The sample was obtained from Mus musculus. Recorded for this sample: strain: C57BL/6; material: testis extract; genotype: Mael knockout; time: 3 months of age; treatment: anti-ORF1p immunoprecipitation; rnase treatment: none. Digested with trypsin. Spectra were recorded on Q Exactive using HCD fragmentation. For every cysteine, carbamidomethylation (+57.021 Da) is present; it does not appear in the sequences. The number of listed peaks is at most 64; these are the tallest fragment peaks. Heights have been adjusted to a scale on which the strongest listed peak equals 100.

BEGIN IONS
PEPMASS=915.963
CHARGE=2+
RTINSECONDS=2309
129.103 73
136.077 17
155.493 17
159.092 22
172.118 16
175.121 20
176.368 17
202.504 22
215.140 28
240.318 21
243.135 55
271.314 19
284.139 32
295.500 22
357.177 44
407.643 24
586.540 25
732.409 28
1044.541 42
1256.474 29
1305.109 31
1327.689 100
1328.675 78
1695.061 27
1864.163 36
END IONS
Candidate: IENFPWQVFFNHPR - 0.90
Molecular formula: C89H119N23O20; Monoisotopic mass: 1829.9002 Da; Share of listed intensity explained: 37%; Cleavages seen: 5 of 13; Protein: Complement C1s-1 subcomponent (C1s1, Q8CG14); Residues: 446-459; Order taken from the database: I1-E2, P5-W6, Q7-P13
Identified fragments: 159.092 [immonium W]; 175.121 [y1]; 215.140 [a2]; 243.135 [b2]; 357.177 [b3]; 1044.541 [y8]; 1327.689 [y10]